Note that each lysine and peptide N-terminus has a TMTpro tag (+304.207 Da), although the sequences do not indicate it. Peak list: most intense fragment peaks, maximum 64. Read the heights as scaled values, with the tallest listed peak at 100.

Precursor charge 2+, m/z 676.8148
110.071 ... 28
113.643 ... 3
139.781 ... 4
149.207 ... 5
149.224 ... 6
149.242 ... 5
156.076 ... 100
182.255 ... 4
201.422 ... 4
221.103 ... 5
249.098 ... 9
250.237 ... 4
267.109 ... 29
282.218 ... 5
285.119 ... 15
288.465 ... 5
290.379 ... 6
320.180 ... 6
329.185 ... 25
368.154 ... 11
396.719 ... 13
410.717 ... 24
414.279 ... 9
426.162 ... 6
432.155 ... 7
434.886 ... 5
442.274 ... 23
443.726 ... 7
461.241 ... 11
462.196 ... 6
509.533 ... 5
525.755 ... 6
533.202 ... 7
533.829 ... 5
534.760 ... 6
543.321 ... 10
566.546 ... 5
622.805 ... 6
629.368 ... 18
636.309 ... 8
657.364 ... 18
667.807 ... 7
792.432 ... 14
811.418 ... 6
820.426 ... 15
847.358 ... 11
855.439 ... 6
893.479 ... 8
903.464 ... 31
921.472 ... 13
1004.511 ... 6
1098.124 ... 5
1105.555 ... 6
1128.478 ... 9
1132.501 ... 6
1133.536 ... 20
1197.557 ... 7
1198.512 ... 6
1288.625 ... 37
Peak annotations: {"y1": 156.076, "y2": 285.119, "y3": 432.155, "y4": 533.202, "b1": 442.274, "b2": 543.321, "b3": 657.364, "b4": 820.426, "b4^2": 410.717, "b5": 921.472, "b5^2": 461.241, "b6^2": 534.760, "b7": 1197.557, "y2-H2O": 267.109, "y3-CH4SO": 368.154, "y7-CH4SO": 847.358, "b5-H2O": 903.464, "b6-CH4SO": 1004.511, "b6-H2O^2": 525.755, "a1": 414.279, "a3": 629.368, "a4": 792.432, "a5": 893.479, "precursor-H2O^2": 667.807, "imm(H)": 110.071}
Top hit: HTNYTM[Oxidation]EH
P(correct): 99%
Calculated mass: 1351.6151 Da
Intensity explained: 62%
Cleavages seen: 7 of 7
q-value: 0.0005
Measured neutral mass: 1351.615 Da
Peptide ends: one end was not made by the enzyme
Residues the ladder does not order: none

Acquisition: organism=Mus musculus. Digestion of the proteins employed trypsin. Acquisition instrument: Orbitrap Fusion Lumos.